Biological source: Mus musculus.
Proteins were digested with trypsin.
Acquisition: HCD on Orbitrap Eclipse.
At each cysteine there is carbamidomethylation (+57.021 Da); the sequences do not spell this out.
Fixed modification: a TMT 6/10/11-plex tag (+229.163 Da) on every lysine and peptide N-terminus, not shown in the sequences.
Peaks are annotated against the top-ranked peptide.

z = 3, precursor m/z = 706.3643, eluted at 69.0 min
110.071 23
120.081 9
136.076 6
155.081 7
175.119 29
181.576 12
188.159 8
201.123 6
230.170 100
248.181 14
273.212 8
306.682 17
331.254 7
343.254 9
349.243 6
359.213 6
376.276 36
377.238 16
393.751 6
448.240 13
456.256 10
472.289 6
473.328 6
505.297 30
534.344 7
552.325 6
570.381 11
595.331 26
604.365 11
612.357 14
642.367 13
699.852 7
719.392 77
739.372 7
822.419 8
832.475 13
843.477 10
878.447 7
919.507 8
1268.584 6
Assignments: 175.12 y1 +R | 612.36 y5 | 306.68 y5^2 | 448.24 y8^2 +GPE | 699.85 y13^2 | 377.24 b1 +F | 505.30 b2 +Q | 604.37 b3 +V | 719.39 b4 +D | 832.48 b5 +I | 919.51 b6 +S | 595.33 y5-17 | 878.45 y8-17 | 1268.58 y12-17 | 349.24 a1 | 155.08 int. GP | 201.12 int. IS | 120.08 imm. F | 230.17 tag ion
Candidate: FQVDISSSEGPEPSPRR (prob. 99%)
Formula: C88[13C]4H146N25[15N]O31; Precursor mass error: -1.9 ppm; Explained intensity: 65%; Bonds covered: 9 of 16; Organism: Mus musculus; Residues the ladder does not order: S7-E9, G10-E12, P13-R16